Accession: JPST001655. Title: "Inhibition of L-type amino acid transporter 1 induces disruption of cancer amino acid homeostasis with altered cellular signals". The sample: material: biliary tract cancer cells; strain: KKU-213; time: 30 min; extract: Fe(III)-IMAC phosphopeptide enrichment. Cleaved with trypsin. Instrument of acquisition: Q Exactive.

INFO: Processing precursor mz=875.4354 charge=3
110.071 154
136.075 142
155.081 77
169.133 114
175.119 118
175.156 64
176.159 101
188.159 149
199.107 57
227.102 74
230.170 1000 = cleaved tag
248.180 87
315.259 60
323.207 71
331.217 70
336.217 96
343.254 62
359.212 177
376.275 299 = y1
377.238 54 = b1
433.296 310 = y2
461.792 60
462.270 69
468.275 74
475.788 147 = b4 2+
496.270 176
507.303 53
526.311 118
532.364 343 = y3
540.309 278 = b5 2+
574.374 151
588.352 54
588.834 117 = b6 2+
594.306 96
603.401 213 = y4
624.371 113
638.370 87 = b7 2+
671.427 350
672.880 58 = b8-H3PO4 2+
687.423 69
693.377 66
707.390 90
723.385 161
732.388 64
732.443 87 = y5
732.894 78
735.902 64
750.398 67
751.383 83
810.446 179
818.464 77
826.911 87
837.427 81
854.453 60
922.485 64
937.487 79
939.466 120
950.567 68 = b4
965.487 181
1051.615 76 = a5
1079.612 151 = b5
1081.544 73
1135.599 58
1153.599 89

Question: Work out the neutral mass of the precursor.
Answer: It comes to 2623.284 Da, via (m/z − 1.00728) × 3.

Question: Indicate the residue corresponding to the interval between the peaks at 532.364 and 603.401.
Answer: The spacing comes out at 71.037. That corresponds to alanine (A), residue mass 71.037.

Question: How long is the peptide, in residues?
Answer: The peptide is 17 residues long.

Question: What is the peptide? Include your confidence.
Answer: (tmt)-FSK(tmt)EEPVS(ph)S(ph)GPEEAVGK(tmt)
Certainty: very high, 99%

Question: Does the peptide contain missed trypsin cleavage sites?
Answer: 1 left uncut: after K3.

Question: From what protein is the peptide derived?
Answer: Nucleolar protein 56 (NOP56, O00567), residues 562 to 578.

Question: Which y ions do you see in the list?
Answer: y1, y2, y3, y4 and y5.